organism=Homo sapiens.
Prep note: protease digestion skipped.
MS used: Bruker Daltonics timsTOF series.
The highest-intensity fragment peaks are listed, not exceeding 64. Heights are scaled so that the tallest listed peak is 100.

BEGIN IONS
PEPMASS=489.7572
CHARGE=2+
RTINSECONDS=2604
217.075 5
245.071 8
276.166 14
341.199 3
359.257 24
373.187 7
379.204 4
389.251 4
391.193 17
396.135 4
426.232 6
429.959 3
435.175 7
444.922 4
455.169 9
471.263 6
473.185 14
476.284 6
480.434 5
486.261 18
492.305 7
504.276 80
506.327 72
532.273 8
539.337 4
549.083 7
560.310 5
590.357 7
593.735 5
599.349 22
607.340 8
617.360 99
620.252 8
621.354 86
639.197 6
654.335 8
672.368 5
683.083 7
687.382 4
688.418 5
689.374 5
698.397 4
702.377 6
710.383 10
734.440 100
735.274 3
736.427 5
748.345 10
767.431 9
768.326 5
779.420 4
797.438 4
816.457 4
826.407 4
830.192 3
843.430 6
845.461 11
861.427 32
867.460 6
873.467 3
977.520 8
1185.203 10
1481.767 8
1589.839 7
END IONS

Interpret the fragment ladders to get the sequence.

The neutral mass calculated from the precursor m/z 489.7572 and charge 2+ is 977.500 Da.

y series from the C-terminal end, starting value H2O + H+ (19.018):
y ion 359.257: +340.239 = unidentified residues
y ion 506.327: +147.070 = F
y ion 621.354: +115.027 = D
y ion 734.440: +113.086 = L/I
Last y ion to MH+: 244.07 = perhaps D + E (order unknown)

Stepping through the b ions from the N-terminus, beginning from a proton (1.007):
b2 245.071: +244.064 = perhaps D + E (order unknown)
b4 473.185: +228.114 = perhaps D + L/I, or E + V (order unknown)
b5 620.252: +147.067 = F
b6 748.345: +128.093 = K
b7 861.427: +113.082 = L/I
From: last b ion; to: whole peptide (MH+ - H2O); difference: 99.07 = V

That gives [244.064]LDFKLV; these steps do not settle the rest. Mass does not tell L from I, so L stands for either.

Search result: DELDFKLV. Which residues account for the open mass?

244.064 Da is DE, whose residues add up to 244.070.
Its calculated mass is 977.507 Da, and the precursor gives 977.500.

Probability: 99%
Interpreted peaks: y6+ at 734.440, y5+ at 621.354, int LDFK at 504.276, y4+ at 506.327, b7+ at 861.427, y3+ at 359.257, int DFK at 391.193, b4+ at 473.185, int FK at 276.166, y7-H2O+ at 845.461, b6+ at 748.345, b4-H2O+ at 455.169, b2+ at 245.071, b5+ at 620.252, b7-H2O+ at 843.430, a2+ at 217.075, int FKL at 389.251